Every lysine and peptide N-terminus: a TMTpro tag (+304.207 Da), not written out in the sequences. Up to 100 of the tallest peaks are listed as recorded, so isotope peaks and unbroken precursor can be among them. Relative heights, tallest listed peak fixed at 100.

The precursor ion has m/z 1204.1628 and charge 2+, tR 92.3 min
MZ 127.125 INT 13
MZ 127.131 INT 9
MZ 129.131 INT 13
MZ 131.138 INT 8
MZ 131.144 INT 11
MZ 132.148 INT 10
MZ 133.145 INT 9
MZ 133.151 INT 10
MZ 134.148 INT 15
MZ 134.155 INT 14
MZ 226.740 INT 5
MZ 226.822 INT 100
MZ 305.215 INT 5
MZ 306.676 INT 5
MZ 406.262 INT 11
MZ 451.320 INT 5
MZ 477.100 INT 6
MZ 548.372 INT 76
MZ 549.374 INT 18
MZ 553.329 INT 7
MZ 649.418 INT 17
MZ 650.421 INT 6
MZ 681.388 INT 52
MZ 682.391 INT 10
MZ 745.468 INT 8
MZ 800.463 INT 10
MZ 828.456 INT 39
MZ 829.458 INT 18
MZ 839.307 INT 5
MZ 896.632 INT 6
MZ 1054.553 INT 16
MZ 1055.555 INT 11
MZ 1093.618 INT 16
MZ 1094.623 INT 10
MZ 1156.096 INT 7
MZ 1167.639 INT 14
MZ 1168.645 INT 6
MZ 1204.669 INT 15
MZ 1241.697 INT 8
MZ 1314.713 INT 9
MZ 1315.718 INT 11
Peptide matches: {"TFQFPEIFPEAFTPK": "firm, 99%"}
Monoisotopic mass: 2406.3121 Da
Precursor mass error: -0.4 ppm
Protein: Cytidine deaminase (cdd, Q6MKE7)
Position in protein: 117-131
Taxon: Bdellovibrio bacteriovorus
Peak assignments: [(451.320, "y1"), (548.372, "y2"), (649.418, "y3"), (1093.618, "y7"), (406.262, "b1"), (553.329, "b2"), (681.388, "b3"), (828.456, "b4"), (1054.553, "b6"), (1167.639, "b7"), (1314.713, "b8"), (800.463, "a4"), (305.215, "whole tag"), (127.125, "reporter ion"), (127.131, "reporter ion"), (129.131, "reporter ion"), (131.138, "reporter ion"), (131.144, "reporter ion"), (132.148, "reporter ion"), (133.145, "reporter ion"), (133.151, "reporter ion"), (134.148, "reporter ion"), (134.155, "reporter ion"), (549.374, "y2 isotope"), (650.421, "y3 isotope"), (682.391, "b3 isotope"), (829.458, "b4 isotope"), (1055.555, "b6 isotope"), (1094.623, "y7 isotope"), (1168.645, "b7 isotope"), (1315.718, "b8 isotope")]

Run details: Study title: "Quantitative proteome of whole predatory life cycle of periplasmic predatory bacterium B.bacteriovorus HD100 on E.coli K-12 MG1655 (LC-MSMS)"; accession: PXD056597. Organism: Bdellovibrio bacteriovorus HD100. Enzyme: trypsin. The measurements were made on Orbitrap Fusion Lumos.